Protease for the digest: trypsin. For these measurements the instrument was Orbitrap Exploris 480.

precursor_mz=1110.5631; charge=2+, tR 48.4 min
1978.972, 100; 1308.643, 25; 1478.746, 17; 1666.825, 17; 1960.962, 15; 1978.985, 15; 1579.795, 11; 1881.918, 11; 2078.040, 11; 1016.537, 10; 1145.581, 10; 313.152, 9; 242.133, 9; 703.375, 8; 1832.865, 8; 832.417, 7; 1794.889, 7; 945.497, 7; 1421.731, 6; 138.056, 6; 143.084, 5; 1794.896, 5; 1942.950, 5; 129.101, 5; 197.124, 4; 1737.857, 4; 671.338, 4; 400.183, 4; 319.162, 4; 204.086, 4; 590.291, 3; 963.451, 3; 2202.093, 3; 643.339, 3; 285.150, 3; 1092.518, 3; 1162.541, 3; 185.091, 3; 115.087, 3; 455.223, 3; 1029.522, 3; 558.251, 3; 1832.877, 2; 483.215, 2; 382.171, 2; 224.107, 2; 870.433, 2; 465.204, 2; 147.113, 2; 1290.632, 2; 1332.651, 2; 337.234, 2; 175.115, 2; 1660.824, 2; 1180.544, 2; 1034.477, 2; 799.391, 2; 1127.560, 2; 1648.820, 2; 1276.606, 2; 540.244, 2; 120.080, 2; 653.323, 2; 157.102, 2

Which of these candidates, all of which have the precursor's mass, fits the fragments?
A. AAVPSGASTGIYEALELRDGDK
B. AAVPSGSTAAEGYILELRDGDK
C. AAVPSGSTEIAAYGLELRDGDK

A (AAVPSGASTGIYEALELRDGDK).

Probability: 0.99
Peak labels: 147.113 [y1], 319.162 [y3], 590.291 [y5], 703.375 [y6], 832.417 [y7], 945.497 [y8], 1016.537 [y9], 1145.581 [y10], 1308.643 [y11], 1421.731 [y12], 1478.746 [y13], 1579.795 [y14], 1666.825 [y15], 1737.857 [y16], 1794.889 [y17], 1881.918 [y18], 1978.972 [y19], 2078.040 [y20], 143.084 [b2], 799.391 [b10], 129.101 [y1-H2O], 1127.560 [y10-H2O], 1290.632 [y11-H2O], 1648.820 [y15-H2O], 1960.962 [y19-H2O], 115.087 [a2], 185.091 [internal PS], 313.152 [internal PSGA], 400.183 [internal PSGAS]